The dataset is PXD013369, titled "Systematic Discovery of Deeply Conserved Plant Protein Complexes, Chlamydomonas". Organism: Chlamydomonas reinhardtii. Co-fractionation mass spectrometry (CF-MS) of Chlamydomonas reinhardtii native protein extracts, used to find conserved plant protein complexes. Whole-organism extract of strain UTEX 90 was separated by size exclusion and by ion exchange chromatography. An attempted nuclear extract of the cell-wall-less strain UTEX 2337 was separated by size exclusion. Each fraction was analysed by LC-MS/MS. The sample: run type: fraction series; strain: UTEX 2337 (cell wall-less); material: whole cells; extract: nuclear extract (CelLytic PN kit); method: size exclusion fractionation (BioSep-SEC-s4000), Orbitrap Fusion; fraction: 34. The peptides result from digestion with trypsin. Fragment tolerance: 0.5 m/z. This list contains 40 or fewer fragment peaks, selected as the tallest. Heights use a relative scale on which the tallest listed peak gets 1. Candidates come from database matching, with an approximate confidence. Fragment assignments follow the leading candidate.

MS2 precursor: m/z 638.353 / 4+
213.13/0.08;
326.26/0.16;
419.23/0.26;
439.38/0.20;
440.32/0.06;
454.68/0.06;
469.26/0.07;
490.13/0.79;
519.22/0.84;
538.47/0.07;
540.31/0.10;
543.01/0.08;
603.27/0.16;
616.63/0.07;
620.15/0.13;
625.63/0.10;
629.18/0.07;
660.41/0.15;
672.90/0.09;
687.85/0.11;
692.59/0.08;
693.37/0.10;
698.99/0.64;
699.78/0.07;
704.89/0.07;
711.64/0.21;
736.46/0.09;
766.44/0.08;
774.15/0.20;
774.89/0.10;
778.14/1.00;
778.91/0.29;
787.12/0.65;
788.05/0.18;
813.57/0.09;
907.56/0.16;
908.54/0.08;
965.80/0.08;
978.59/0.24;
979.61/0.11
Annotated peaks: 419.23 y3 +PFR, 603.27 y5 +IA, 660.41 y6 +G, 625.63 y12^2, 787.12 y15^2 +PLI, 213.13 b2 +VL, 326.26 b3 +L, 439.38 b4 +L, 907.56 b9, 978.59 b10 +A, 538.47 b11^2 +P, 672.90 y13-H2O^2, 778.14 y15-H2O^2, 813.57 y16-H2O^2, 965.80 b20-H2O^2, 490.13 y4 or b10^2, 440.32 b4 isotope, 908.54 b9 isotope, 979.61 b10 isotope
Ranking: {"VLLLPADANAPLIC[+57.0215]VATGTGIAPFR": 0.90}
Chemical formula: C116H192N30O32S
Matched intensity: 55%
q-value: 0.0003
Observed mass: 2549.383 Da